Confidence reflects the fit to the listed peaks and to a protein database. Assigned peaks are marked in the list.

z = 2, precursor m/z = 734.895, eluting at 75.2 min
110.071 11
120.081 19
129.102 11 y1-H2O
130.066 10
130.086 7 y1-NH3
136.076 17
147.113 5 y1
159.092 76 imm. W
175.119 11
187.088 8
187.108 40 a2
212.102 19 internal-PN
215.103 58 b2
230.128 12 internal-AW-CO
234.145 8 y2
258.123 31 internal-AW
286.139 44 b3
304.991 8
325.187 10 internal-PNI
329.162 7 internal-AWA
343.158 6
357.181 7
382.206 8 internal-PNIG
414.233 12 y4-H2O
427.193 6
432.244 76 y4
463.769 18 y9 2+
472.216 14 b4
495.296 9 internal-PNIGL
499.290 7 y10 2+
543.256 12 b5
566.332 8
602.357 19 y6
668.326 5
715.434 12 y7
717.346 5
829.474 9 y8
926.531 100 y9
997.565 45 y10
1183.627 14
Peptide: DVAWAPNIGLPTSK (99%)
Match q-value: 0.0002 | Measured neutral mass: 1467.775 Da | Order taken from the database: D1-V2, G9-L10, P11-T12

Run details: Proteolysis: trypsin. Instrument and fragmentation method: Q Exactive HF-X, HCD.